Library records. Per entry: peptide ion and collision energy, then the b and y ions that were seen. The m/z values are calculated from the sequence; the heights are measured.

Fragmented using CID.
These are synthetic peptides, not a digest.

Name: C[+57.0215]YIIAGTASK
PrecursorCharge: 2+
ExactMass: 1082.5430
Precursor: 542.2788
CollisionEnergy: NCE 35
x: [234.145, 305.182, 324.101, 406.230, 437.185, 463.251, 534.288, 550.269, 621.307, 647.372, 678.328, 760.456, 779.376, 850.413, 923.520, 937.445]
i: [0.03, 0.03, 0.46, 0.03, 0.70, 0.37, 0.55, 0.04, 0.15, 0.92, 0.02, 1.00, 0.02, 0.02, 0.02, 0.02]
annotation: ["y2", "y3", "b2", "y4", "b3", "y5", "y6", "b4", "b5", "y7", "b6", "y8", "b7", "b8", "y9", "b9"]

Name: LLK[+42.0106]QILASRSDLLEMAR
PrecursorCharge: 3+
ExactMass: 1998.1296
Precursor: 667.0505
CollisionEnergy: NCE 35
x: [199.144, 227.175, 377.197, 397.281, 411.776, 467.737, 506.239, 525.340, 533.343, 545.787, 576.859, 589.303, 619.323, 624.822, 634.372, 638.424, 681.364, 690.914, 732.407, 737.906, 747.456, 751.508, 801.935, 811.977, 822.545, 847.434, 877.498, 886.988, 909.577, 913.016, 934.466, 943.530]
i: [0.04, 0.04, 0.03, 0.14, 0.01, 0.01, 0.06, 0.04, 0.05, 0.07, 0.06, 0.14, 0.07, 0.25, 0.13, 0.12, 0.27, 0.06, 0.06, 0.26, 0.03, 0.05, 0.62, 0.03, 0.04, 0.02, 0.04, 1.00, 0.02, 0.01, 0.06, 0.10]
annotation: ["b3^2+", "b2", "y3", "b3", "b7^2+", "y8^2+", "y4", "b4", "b9^2+", "y9^2+", "b10^2+", "y10^2+", "y5", "y11^2+", "b11^2+", "b5", "y12^2+", "b12^2+", "y6", "y13^2+", "b13^2+", "b6", "y14^2+", "b14^2+", "b7", "y7", "b15^2+", "y15^2+", "b8", "b16^2+", "y8", "y16^2+"]

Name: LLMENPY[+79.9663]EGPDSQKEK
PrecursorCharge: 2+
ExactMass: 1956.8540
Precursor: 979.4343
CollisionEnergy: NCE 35
x: [358.216, 404.250, 444.725, 487.258, 532.309, 601.301, 619.341, 679.287, 698.354, 734.368, 736.309, 800.830, 831.421, 841.860, 866.350, 888.442, 906.382, 922.892, 941.384, 1017.485, 1070.426, 1127.448, 1260.514, 1339.528, 1357.567, 1426.560, 1471.610, 1554.618, 1600.653, 1682.713, 1731.693, 1811.756]
i: [0.02, 0.04, 0.02, 0.04, 0.03, 0.19, 0.21, 0.20, 0.03, 0.04, 0.21, 0.06, 0.15, 0.02, 0.36, 0.50, 0.17, 0.07, 0.10, 0.10, 0.16, 0.06, 0.07, 0.56, 1.00, 0.03, 0.20, 0.05, 0.02, 0.04, 0.02, 0.04]
annotation: ["b3", "y3", "y8^2+", "b4", "y4", "b5", "y5", "y11^2+", "b6", "y6", "y12^2+", "y13^2+", "y7", "b14^2+", "y14^2+", "y8", "b15^2+", "y15^2+", "b7", "y9", "b8", "b9", "y10", "b11", "y11", "b12", "y12", "b13", "y13", "b14", "y14", "b15"]

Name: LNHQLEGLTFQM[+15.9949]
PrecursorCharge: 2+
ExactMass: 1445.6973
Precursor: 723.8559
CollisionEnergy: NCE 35
x: [294.112, 365.193, 441.180, 493.252, 503.769, 542.228, 577.304, 606.336, 610.292, 641.333, 655.312, 667.314, 712.333, 735.378, 792.400, 841.376, 905.484, 954.460, 1006.532, 1082.519, 1153.600, 1281.659]
i: [0.14, 0.02, 0.20, 0.06, 0.03, 0.57, 0.05, 0.20, 0.03, 0.19, 0.09, 0.02, 0.32, 0.25, 0.10, 0.14, 1.00, 0.07, 0.38, 0.03, 0.20, 0.19]
annotation: ["y2", "b3", "y3", "b4", "b9^2+", "y4", "b10^2+", "b5", "y10^2+", "b11^2+", "y5", "y11^2+", "y6", "b6", "b7", "y7", "b8", "y8", "b9", "y9", "b10", "b11"]

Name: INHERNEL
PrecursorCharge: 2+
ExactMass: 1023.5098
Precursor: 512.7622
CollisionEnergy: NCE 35
x: [228.134, 365.193, 382.694, 399.199, 447.215, 456.220, 494.236, 531.289, 650.337, 660.331, 764.380, 797.390]
i: [0.07, 0.09, 0.05, 1.00, 0.66, 0.47, 0.14, 0.12, 0.03, 0.19, 0.03, 0.34]
annotation: ["b2", "b3", "b6^2+", "y6^2+", "b7^2+", "y7^2+", "b4", "y4", "b5", "y5", "b6", "y6"]

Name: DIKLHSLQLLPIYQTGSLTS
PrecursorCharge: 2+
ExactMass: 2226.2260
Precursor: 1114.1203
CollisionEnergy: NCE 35
x: [470.297, 565.283, 607.356, 693.341, 694.388, 807.472, 831.983, 856.405, 882.506, 911.017, 935.531, 954.533, 1000.065, 1011.075, 1048.615, 1056.607, 1061.599, 1066.542, 1161.699, 1179.626, 1258.752, 1292.710, 1371.836, 1420.768, 1534.899, 1620.884, 1662.958, 1757.943, 1764.005]
i: [0.01, 0.03, 0.03, 0.04, 0.03, 0.06, 0.02, 0.08, 0.02, 0.01, 0.06, 0.05, 0.01, 0.20, 0.30, 0.10, 0.25, 0.60, 1.00, 0.12, 0.02, 0.02, 0.15, 0.03, 0.08, 0.02, 0.06, 0.01, 0.01]
annotation: ["b4", "y6", "b5", "y7", "b6", "b7", "b14^2+", "y8", "b15^2+", "b16^2+", "b8", "b17^2+", "y18^2+", "b18^2+", "b9", "y19^2+", "b19^2+", "y10", "b10", "y11", "b11", "y12", "b12", "y13", "b13", "y15", "b14", "y16", "b15"]

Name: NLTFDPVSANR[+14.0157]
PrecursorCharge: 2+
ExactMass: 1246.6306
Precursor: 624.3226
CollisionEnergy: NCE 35
x: [189.135, 228.134, 303.178, 329.182, 374.215, 386.701, 461.247, 476.250, 510.759, 560.315, 567.301, 591.277, 657.368, 688.330, 772.395, 787.398, 874.430, 919.463, 945.468, 1020.511, 1059.510]
i: [0.01, 0.34, 0.04, 0.23, 0.07, 0.02, 0.17, 0.05, 0.28, 0.03, 0.06, 0.55, 0.80, 0.01, 0.68, 0.09, 0.03, 0.77, 0.02, 1.00, 0.02]
annotation: ["y1", "b2", "y2", "b3", "y3", "y7^2+", "y4", "b4", "y9^2+", "y5", "y10^2+", "b5", "y6", "b6", "y7", "b7", "b8", "y8", "b9", "y9", "b10"]

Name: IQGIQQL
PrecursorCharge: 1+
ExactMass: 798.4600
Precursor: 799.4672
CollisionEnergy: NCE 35
x: [242.150, 260.160, 299.171, 388.219, 412.255, 501.303, 540.314, 558.325, 668.373, 686.383]
i: [0.09, 0.07, 0.25, 0.40, 0.21, 0.05, 0.74, 0.38, 1.00, 0.26]
annotation: ["b2", "y2", "b3", "y3", "b4", "y4", "b5", "y5", "b6", "y6"]

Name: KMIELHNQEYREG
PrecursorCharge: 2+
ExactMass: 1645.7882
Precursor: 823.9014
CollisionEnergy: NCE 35
x: [361.183, 373.227, 376.710, 391.177, 433.731, 448.199, 497.761, 502.269, 516.728, 524.246, 562.282, 573.270, 615.353, 637.792, 643.814, 653.289, 694.334, 721.864, 752.412, 759.854, 781.348, 786.385, 866.455, 895.390, 994.514, 1032.449, 1123.556, 1145.533, 1274.576, 1286.620, 1387.660, 1442.721, 1518.701]
i: [0.04, 0.03, 0.01, 0.03, 0.03, 0.03, 0.01, 0.03, 0.04, 0.12, 0.05, 0.03, 0.08, 0.06, 0.08, 0.06, 0.12, 0.21, 0.14, 0.29, 0.14, 1.00, 0.03, 0.13, 0.03, 0.19, 0.05, 0.09, 0.09, 0.03, 0.05, 0.01, 0.03]
annotation: ["y3", "b3", "b6^2+", "y6^2+", "b7^2+", "y7^2+", "b8^2+", "b4", "y8^2+", "y4", "b9^2+", "y9^2+", "b5", "y10^2+", "b10^2+", "y5", "y11^2+", "b11^2+", "b6", "y12^2+", "y6", "b12^2+", "b7", "y7", "b8", "y8", "b9", "y9", "y10", "b10", "y11", "b11", "y12"]

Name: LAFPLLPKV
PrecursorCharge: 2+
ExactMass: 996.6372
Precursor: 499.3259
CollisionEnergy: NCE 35
x: [185.128, 246.181, 332.197, 333.731, 343.234, 407.265, 429.250, 440.786, 442.784, 456.318, 542.334, 569.402, 655.418, 666.455, 752.471, 813.523, 884.560]
i: [0.22, 0.03, 0.26, 0.07, 0.32, 1.00, 0.01, 0.01, 0.02, 0.06, 0.04, 0.03, 0.31, 0.87, 0.03, 0.51, 0.04]
annotation: ["b2", "y2", "b3", "y6^2+", "y3", "y7^2+", "b4", "b8^2+", "y8^2+", "y4", "b5", "y5", "b6", "y6", "b7", "y7", "y8"]